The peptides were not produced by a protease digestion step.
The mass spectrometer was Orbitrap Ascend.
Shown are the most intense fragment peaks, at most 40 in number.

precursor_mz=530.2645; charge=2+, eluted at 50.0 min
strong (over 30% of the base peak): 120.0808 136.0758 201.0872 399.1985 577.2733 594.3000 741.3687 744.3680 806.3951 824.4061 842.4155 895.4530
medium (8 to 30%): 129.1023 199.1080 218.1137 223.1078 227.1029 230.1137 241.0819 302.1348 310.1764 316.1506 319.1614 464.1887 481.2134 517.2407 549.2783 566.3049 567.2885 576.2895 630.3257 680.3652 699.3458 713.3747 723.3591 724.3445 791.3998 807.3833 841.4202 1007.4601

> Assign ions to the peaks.
218.1137 (y2 +QA), 319.1614 (y3 +T), 230.1137 (b2 +QT), 481.2134 (b4 +HN), 594.3000 (b5 +I), 741.3687 (b6 +F), 842.4155 (b7 +T), 201.0872 (y2-NH3), 302.1348 (y3-NH3), 464.1887 (b4-NH3), 576.2895 (b5-H2O), 577.2733 (b5-NH3), 723.3591 (b6-H2O), 724.3445 (b6-NH3), 824.4061 (b7-H2O), 566.3049 (a5), 713.3747 (a6), 120.0808 (immonium F)

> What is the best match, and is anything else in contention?
QTHNIFTQA (confidence 99%)

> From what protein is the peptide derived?
Zinc transporter 7 (SLC30A7, Q8NEW0), residues 354 to 362.

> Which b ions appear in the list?
b2, b4, b5, b6 and b7.

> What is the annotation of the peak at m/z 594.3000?
Assignment for m/z 594.3000: b5, i.e. the first 5 residues (QTHNI), charge 1+.

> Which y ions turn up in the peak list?
y2 and y3.